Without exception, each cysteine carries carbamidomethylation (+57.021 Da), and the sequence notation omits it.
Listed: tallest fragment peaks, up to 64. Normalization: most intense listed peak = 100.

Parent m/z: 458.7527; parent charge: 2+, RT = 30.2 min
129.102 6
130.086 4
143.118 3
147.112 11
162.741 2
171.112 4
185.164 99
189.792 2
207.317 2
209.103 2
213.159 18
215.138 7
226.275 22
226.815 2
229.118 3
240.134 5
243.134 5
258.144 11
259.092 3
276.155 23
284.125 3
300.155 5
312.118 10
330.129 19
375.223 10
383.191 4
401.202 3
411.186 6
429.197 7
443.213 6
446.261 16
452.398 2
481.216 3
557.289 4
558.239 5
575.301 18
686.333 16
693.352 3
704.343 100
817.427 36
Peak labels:
129.102,y1-H2O
130.086,y1-NH3
143.118,internal AV-CO
147.112,y1
171.112,internal AV
185.164,a2
213.159,b2
215.138,internal IE-CO
229.118,internal VE
243.134,internal IE
258.144,y2-H2O
259.092,internal EE
276.155,y2
300.155,internal EAV
312.118,internal EEA-H2O
330.129,internal EEA
375.223,y3
429.197,internal EEAV
443.213,internal IEEA
446.261,y4
557.289,y5-H2O
575.301,y5
686.333,y6-H2O
704.343,y6
817.427,y7
Assignment: VIEEAVEK
Confidence: confident
PTMs: none | Calculated mass: 915.4913 Da | Bonds covered: 7 of 7 | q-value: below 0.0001 | Observed mass: 915.491 Da | Stretches of unproven order: none

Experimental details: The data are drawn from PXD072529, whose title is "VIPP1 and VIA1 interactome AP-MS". Species listed for the study: Synechocystis sp. PCC 6803 and Chlamydomonas reinhardtii. The study identifies interaction partners of the chloroplast protein VIA1 and the thylakoid remodelling factor VIPP1, using FLAG and anti-VIPP1 co-immunoprecipitation with mass spectrometry in Chlamydomonas reinhardtii under standard and high light, in wild type and via1 backgrounds, with bead-only or untagged controls. A FLAG IP of a tagged VIA1 ortholog in Synechocystis sp. PCC 6803 tests conservation. Sample details: extract: co-immunoprecipitation eluate, in-gel trypsin digest. Digestion enzyme: trypsin. Fragmented by HCD.